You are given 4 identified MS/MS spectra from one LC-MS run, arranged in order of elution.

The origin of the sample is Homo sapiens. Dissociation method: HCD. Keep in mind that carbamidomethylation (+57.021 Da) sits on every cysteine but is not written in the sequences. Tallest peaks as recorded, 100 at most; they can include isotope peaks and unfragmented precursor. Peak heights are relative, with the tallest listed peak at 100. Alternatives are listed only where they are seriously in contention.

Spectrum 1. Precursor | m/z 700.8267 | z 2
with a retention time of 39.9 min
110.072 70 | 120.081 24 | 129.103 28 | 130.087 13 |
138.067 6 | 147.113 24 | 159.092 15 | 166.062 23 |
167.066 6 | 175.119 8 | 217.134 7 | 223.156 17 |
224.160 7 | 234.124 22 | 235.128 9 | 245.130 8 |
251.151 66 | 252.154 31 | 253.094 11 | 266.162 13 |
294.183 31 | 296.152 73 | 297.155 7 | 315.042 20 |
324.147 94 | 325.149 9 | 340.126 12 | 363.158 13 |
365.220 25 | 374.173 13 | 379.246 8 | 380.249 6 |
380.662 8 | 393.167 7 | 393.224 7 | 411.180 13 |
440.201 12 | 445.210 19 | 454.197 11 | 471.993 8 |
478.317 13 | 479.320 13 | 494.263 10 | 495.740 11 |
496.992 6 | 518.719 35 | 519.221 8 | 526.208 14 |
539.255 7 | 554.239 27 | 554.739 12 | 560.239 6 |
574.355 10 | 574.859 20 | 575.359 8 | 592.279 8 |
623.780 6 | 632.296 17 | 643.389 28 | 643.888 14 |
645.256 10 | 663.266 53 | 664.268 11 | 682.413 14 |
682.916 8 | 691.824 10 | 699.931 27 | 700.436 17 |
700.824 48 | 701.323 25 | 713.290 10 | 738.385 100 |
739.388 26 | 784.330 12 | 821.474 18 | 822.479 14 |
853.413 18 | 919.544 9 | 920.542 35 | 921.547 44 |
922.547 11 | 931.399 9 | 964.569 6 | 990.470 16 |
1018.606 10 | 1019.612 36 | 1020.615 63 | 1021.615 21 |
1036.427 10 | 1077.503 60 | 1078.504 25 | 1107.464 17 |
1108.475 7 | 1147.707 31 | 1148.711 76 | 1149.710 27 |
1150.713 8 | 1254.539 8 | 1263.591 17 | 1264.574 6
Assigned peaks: y6 = 738.385 | b2 = 324.147 | a2 = 296.152 | imm H = 110.072 | y9 = 1077.503 | b5 = 663.266 | precursor²⁺ = 700.824 | b8²⁺ = 518.719 | y2 = 294.183 | y1-H2O = 129.103 | b9²⁺ = 554.239 | y6 M+1 = 739.388 | precursor²⁺ M+1 = 701.323 | y3 = 365.220 | y9 M+1 = 1078.504 | y1 = 147.113 | imm F = 120.081 | internal PFEA = 445.210 | y7 = 853.413 | y10 = 1263.591 | y10²⁺ = 632.296 | b9 = 1107.464 | y8 = 990.470 | imm W = 159.092 | internal WSHD = 526.208 | internal PFE = 374.173 | y1-NH3 = 130.087 | b3 = 411.180 | internal SHD = 340.126 | b9²⁺ M+1 = 554.739 | y8²⁺ = 495.740 | b7²⁺ = 454.197 | internal HD = 253.094 | b5 M+1 = 664.268 | b8 = 1036.427 | b5-H2O = 645.256 | y4 = 494.263 | precursor-H2O²⁺ = 691.824 | b2 M+1 = 325.149 | b8²⁺ M+1 = 519.221 | internal PF = 245.130 | internal PFEAF = 592.279 | b6²⁺ = 380.662 | b10 = 1254.539 | b3-H2O = 393.167 | internal PF-CO = 217.134 | a2 M+1 = 297.155 | y9²⁺ = 539.255 | b9 M+1 = 1108.475 | y10-NH3²⁺ = 623.780
Best match: HWSHDPFEAFK (prob. 99%)
Chemical formula: C67H85N17O17; Precursor mass error: +5.6 ppm; Protein match: Aminoacylase-1 (ACY1, Q03154); Order not shown by the fragments: none

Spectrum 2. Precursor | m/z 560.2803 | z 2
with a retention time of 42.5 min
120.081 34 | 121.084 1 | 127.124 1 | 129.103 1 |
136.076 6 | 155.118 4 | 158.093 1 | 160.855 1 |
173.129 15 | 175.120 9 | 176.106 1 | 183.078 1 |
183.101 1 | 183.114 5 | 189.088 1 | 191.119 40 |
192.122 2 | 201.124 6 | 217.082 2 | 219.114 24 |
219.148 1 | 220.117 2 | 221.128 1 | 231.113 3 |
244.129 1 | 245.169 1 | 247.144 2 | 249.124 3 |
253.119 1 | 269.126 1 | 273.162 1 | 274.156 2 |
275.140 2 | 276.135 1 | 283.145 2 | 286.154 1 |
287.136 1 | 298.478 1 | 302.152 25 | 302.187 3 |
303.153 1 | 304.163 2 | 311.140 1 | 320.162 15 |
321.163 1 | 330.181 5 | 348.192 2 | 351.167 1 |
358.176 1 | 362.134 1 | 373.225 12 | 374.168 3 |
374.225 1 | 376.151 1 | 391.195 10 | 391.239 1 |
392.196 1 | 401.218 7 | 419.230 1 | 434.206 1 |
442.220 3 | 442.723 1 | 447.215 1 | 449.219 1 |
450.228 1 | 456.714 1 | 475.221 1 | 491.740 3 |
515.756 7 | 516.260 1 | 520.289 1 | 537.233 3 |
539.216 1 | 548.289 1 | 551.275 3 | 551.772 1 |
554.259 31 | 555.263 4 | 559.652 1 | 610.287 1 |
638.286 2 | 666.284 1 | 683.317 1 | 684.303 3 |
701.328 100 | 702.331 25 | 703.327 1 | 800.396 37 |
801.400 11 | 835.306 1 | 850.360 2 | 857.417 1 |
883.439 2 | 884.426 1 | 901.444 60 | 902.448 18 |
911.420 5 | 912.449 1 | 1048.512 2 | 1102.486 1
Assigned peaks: y5 = 701.328 | y7 = 901.444 | a2 = 191.119 | y6 = 800.396 | imm F = 120.081 | y4 = 554.259 | b3-H2O = 302.152 | y5 M+1 = 702.331 | b2 = 219.114 | y7 M+1 = 902.448 | internal TV-CO = 173.129 | b3 = 320.162 | y6 M+1 = 801.400 | y3 = 391.195 | y1 = 175.120 | y8-H2O²⁺ = 515.756 | b4-H2O = 401.218 | internal TV = 201.124 | imm Y = 136.076 | internal TV-H2O = 183.114 | internal FTV-H2O = 330.181 | y4 M+1 = 555.263 | y3-NH3 = 374.168 | y7-H2O²⁺ = 442.220 | internal FT = 249.124 | internal FT-H2O = 231.113 | precursor-H2O²⁺ = 551.275 | y4-NH3 = 537.233 | y5-NH3 = 684.303 | internal FY-CO = 283.145 | b2 M+1 = 220.117 | y7-H2O = 883.439 | internal FTV = 348.192 | y2 = 304.163 | internal VF = 247.144 | y8 = 1048.512 | internal SE = 217.082 | a2 M+1 = 192.122 | b3-H2O M+1 = 303.153 | y7-H2O²⁺ M+1 = 442.723 | y5-H2O = 683.317 | internal VF-CO = 219.148 | b3 M+1 = 321.163 | y8-H2O²⁺ M+1 = 516.260 | imm F M+1 = 121.084 | internal FY = 311.140 | internal FT-CO = 221.128 | y2-NH3 = 287.136 | b5-H2O = 548.289 | y3 M+1 = 392.196 | y7-NH3 = 884.426 | b4 = 419.230 | y5²⁺ = 351.167 | y1-NH3 = 158.093 | precursor-H2O²⁺ M+1 = 551.772 | y2-H2O = 286.154 | internal SE-CO = 189.088
Best match: AFTVFYSER (prob. 99%)
Chemical formula: C53H74N12O15; Precursor mass error: +5.7 ppm; Protein match: Aminoacylase-1 (ACY1, Q03154); Order not shown by the fragments: none

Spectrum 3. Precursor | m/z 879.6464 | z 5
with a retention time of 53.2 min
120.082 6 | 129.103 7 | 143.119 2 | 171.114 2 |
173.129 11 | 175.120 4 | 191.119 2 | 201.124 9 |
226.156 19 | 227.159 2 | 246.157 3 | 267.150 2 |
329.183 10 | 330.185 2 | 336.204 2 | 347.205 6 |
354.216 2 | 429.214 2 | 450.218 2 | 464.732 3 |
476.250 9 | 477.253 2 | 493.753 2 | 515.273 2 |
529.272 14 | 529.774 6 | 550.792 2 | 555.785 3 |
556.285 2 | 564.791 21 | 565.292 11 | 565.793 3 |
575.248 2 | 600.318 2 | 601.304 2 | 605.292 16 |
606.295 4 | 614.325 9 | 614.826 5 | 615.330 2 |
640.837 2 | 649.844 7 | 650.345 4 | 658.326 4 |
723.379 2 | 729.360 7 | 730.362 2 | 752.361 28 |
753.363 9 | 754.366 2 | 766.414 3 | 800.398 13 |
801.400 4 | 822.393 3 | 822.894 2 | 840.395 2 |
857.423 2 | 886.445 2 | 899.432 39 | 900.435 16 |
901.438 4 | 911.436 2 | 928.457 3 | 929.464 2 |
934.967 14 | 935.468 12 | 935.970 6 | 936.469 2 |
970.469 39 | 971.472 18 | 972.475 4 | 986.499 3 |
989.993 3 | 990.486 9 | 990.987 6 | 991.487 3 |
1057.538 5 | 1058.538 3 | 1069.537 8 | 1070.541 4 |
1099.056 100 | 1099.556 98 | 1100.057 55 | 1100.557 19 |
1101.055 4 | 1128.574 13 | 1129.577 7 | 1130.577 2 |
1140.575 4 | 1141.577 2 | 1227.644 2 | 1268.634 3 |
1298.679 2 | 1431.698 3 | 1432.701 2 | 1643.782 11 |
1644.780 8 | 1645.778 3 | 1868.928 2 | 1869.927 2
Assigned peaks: y20²⁺ = 1099.056 | y20²⁺ M+1 = 1099.556 | y20²⁺ M+2 = 1100.057 | y7 = 899.432 | y8 = 970.469 | y6 = 752.361 | y20²⁺ M+3 = 1100.557 | internal PK = 226.156 | y8 M+1 = 971.472 | y7 M+1 = 900.435 | y5 = 605.292 | y17²⁺ = 934.967 | y17²⁺ M+1 = 935.468 | internal VT-CO = 173.129 | y15 = 1643.782 | internal TVQ = 329.183 | y4 = 476.250 | y6 M+1 = 753.363 | internal VT = 201.124 | y18-NH3²⁺ = 990.486 | y9 = 1069.537 | y15 M+1 = 1644.780 | y17²⁺ M+2 = 935.970 | imm F = 120.082 | y18-NH3²⁺ M+1 = 990.987 | y3 = 347.205 | y8 M+2 = 972.475 | y9 M+1 = 1070.541 | y5 M+1 = 606.295 | y7 M+2 = 901.438 | y1 = 175.120 | internal PKPDYG = 658.326 | y10 = 1140.575 | y15 M+2 = 1645.778 | y18-NH3²⁺ M+2 = 991.487 | y2 = 246.157 | y18-H2O²⁺ = 989.993 | y13 = 1431.698 | y15²⁺ = 822.393 | y12 = 1268.634 | y15²⁺ M+1 = 822.894 | y7²⁺ = 450.218 | y17 = 1868.928 | internal AV = 171.114 | y17 M+1 = 1869.927 | internal QPK = 354.216 | internal PKPDY = 601.304 | y13 M+1 = 1432.701 | y10 M+1 = 1141.577 | internal PK M+1 = 227.159 | internal PDYGAA = 575.248 | y17²⁺ M+3 = 936.469 | y4 M+1 = 477.253 | y6 M+2 = 754.366 | internal TVQ M+1 = 330.185 | internal AV-CO = 143.119 | y16²⁺ = 886.445
Best match: [+43.0058]-EEEHPSVTLFRQYLRIRTVQPKPDYGAAVAFFEETAR (prob. 90%)
Chemical formula: C198H301N55O59; Precursor mass error: -6.5 ppm; Protein match: Aminoacylase-1 (ACY1, Q03154); Order not shown by the fragments: E1-R17, T18-Q20, P23-D24, G26-A27

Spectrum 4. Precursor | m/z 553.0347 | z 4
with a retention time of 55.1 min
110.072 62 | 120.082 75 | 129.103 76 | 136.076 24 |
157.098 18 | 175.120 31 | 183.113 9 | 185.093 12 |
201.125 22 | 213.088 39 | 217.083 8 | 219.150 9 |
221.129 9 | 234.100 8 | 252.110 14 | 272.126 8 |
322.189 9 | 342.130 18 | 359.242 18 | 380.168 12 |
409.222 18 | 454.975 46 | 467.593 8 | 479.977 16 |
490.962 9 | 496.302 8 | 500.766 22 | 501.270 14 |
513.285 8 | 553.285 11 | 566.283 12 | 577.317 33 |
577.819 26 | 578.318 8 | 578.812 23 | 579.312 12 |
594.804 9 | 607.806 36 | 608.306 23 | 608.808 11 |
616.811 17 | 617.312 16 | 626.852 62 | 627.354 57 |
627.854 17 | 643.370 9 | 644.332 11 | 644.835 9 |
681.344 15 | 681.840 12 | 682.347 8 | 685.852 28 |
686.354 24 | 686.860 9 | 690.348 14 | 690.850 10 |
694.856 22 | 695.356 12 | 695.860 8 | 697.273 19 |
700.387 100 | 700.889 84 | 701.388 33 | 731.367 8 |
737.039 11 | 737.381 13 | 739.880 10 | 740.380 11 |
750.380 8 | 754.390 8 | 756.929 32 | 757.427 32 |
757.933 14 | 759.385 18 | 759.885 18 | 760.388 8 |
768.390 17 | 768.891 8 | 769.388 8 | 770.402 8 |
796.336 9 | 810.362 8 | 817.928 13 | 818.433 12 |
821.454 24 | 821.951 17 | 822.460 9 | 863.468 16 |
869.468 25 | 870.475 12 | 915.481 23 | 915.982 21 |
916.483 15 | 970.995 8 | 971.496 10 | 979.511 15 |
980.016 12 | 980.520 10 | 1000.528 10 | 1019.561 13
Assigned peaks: y11²⁺ = 700.387 | y11²⁺ M+1 = 700.889 | imm F = 120.082 | y10²⁺ = 626.852 | imm H = 110.072 | y10²⁺ M+1 = 627.354 | y9²⁺ = 577.317 | y11²⁺ M+2 = 701.388 | y12²⁺ = 756.929 | y12²⁺ M+1 = 757.427 | y1 = 175.120 | y9²⁺ M+1 = 577.819 | y7 = 869.468 | y13²⁺ = 821.454 | y15²⁺ = 915.481 | y15²⁺ M+1 = 915.982 | b7 = 697.273 | y3 = 359.242 | y13²⁺ M+1 = 821.951 | y10²⁺ M+2 = 627.854 | y16²⁺ = 979.511 | y15²⁺ M+2 = 916.483 | y12²⁺ M+2 = 757.933 | b3 = 252.110 | precursor³⁺ M+1 = 737.381 | internal PEFHAL = 695.356 | y16²⁺ M+1 = 980.016 | b4 = 380.168 | y7 M+1 = 870.475 | precursor³⁺ = 737.039 | y16²⁺ M+2 = 980.520 | y13²⁺ M+2 = 822.460 | y5²⁺ = 322.189 | y5 = 643.370 | y9²⁺ M+2 = 578.318 | y4 = 496.302 | b8 = 810.362 | b3-H2O = 234.100 | y8²⁺ = 513.285
Best match: GGHQGMELFVQRPEFHALR (prob. 99%)
Chemical formula: C98H149N31O26S; Precursor mass error: +3.9 ppm; Protein match: Aminoacylase-1 (ACY1, Q03154); Order not shown by the fragments: G1-H3, G5-M6, P13-E14, A17-L18